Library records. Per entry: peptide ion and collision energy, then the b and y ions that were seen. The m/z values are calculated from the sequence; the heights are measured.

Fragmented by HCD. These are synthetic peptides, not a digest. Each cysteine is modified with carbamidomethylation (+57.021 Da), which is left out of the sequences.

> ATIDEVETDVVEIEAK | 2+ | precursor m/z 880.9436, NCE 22
```text
m=147.113 i=6 y1+
m=173.092 i=8 b2+
m=218.150 i=12 y2+
m=286.176 i=2 b3+
m=347.193 i=35 y3+
m=401.203 i=18 b4+
m=460.277 i=17 y4+
m=530.246 i=28 b5+
m=589.319 i=25 y5+
m=629.314 i=32 b6+
m=688.388 i=22 y6+
m=738.359 i=4 y13++
m=758.357 i=15 b7+
m=787.456 i=10 y7+
m=794.901 i=28 y14++
m=845.425 i=4 y15++
m=859.404 i=11 b8+
m=902.483 i=28 y8+
m=974.431 i=9 b9+
m=1003.531 i=51 y9+
m=1073.500 i=9 b10+
m=1132.573 i=100 y10+
m=1172.568 i=12 b11+
m=1231.642 i=45 y11+
m=1301.611 i=7 b12+
m=1360.684 i=14 y12+
m=1414.695 i=8 b13+
m=1475.711 i=36 y13+
m=1543.737 i=3 b14+
m=1588.795 i=3 y14+
m=1614.775 i=2 b15+
```

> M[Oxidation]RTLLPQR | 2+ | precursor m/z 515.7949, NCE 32
```text
m=175.119 i=100 y1+
m=303.178 i=2 y2+
m=304.144 i=8 b2+
m=316.183 i=2 b5++
m=364.710 i=3 b6++
m=400.230 i=67 y3+
m=405.191 i=3 b3+
m=442.277 i=15 y7++
m=513.314 i=25 y4+
m=518.276 i=8 b4+
m=626.398 i=23 y5+
m=631.360 i=68 b5+
m=727.446 i=67 y6+
m=856.471 i=23 b7+
```

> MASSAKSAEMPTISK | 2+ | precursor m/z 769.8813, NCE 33
```text
m=147.113 i=39 y1+
m=203.085 i=32 b2+
m=234.145 i=100 y2+
m=290.117 i=18 b3+
m=347.229 i=25 y3+
m=377.149 i=11 b4+
m=448.186 i=14 b5+
m=448.277 i=7 y4+
m=497.720 i=4 b10++
m=545.329 i=82 y5+
m=576.281 i=7 b6+
m=581.810 i=4 y11++
m=625.326 i=14 y12++
m=663.313 i=18 b7+
m=668.842 i=32 y13++
m=676.370 i=32 y6+
m=704.361 i=21 y14++
m=734.350 i=7 b8+
m=805.412 i=14 y7+
m=863.393 i=29 b9+
m=876.450 i=21 y8+
m=963.482 i=86 y9+
m=994.433 i=57 b10+
m=1091.577 i=43 y10+
m=1162.614 i=18 y11+
m=1192.534 i=18 b12+
m=1249.646 i=7 y12+
m=1305.618 i=14 b13+
m=1336.678 i=11 y13+
m=1392.650 i=4 b14+
```

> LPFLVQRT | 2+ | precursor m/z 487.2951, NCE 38
```text
m=211.144 i=12 b2+
m=358.213 i=10 b3+
m=404.225 i=2 y3+
m=430.753 i=10 y7++
m=503.294 i=29 y4+
m=616.378 i=76 y5+
m=763.446 i=100 y6+
m=860.499 i=29 y7+
```

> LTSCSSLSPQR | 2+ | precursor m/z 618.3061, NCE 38
```text
m=175.119 i=34 y1+
m=215.139 i=24 b2+
m=302.171 i=2 b3+
m=303.178 i=4 y2+
m=400.230 i=54 y3+
m=487.262 i=64 y4+
m=600.346 i=44 y5+
m=687.378 i=61 y6+
m=774.410 i=100 y7+
m=934.441 i=44 y8+
m=1021.473 i=89 y9+
m=1122.521 i=22 y10+
```

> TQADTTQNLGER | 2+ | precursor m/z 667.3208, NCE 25
```text
m=175.119 i=6 y1+
m=230.114 i=100 b2+
m=301.151 i=25 b3+
m=304.162 i=3 y2+
m=361.183 i=22 y3+
m=416.178 i=12 b4+
m=474.267 i=7 y4+
m=517.225 i=6 b5+
m=552.768 i=3 y10++
m=588.310 i=15 y5+
m=616.797 i=6 y11++
m=618.273 i=2 b6+
m=716.369 i=14 y6+
m=746.332 i=2 b7+
m=817.416 i=21 y7+
m=860.374 i=2 b8+
m=918.464 i=22 y8+
m=973.458 i=4 b9+
m=1033.491 i=36 y9+
m=1104.528 i=99 y10+
```

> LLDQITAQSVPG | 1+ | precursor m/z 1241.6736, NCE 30
```text
m=173.092 i=10 y2+
m=227.175 i=21 b2+
m=342.202 i=21 b3+
m=470.261 i=100 b4+
m=487.251 i=6 y5+
m=583.345 i=48 b5+
m=684.393 i=22 b6+
m=755.430 i=36 b7+
m=883.488 i=27 b8+
m=970.520 i=12 b9+
```